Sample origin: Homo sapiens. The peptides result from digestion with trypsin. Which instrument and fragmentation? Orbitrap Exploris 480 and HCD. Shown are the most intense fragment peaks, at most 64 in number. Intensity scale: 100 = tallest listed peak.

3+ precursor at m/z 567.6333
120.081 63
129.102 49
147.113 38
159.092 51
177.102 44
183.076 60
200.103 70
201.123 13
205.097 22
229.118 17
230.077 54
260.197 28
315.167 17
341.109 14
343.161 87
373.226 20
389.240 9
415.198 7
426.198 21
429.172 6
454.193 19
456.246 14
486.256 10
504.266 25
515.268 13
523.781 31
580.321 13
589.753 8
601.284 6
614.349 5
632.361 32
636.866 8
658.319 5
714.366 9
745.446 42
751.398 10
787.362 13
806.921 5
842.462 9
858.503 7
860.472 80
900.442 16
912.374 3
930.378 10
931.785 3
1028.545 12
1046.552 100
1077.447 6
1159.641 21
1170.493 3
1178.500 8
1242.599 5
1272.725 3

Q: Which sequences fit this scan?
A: AQNDLIWN[Deamidated]IKDELK
Reliability: near certain, 99%

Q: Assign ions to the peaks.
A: 129.10 -> y1-H2O, 147.11 -> y1, 159.09 -> Imm-W, 183.08 -> b2-NH3, 200.10 -> b2, 201.12 -> int DL-CO, 229.12 -> int DL, 230.08 -> int ND, 260.20 -> y2, 343.16 -> int NDL, 373.23 -> y6²⁺, 389.24 -> y3, 415.20 -> int IWN[Deamidated], 429.17 -> b4, 456.25 -> int NDLI, 486.26 -> y4-H2O, 504.27 -> y4, 515.27 -> y8-NH3²⁺, 523.78 -> y8²⁺, 580.32 -> y9²⁺, 614.35 -> y5-H2O, 632.36 -> y5, 636.87 -> y10²⁺, 745.45 -> y6, 751.40 -> y12²⁺, 806.92 -> y13-NH3²⁺, 842.46 -> y7-H2O, 860.47 -> y7, 1028.55 -> y8-H2O, 1046.55 -> y8, 1159.64 -> y9, 1272.73 -> y10

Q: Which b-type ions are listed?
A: b2 and b4.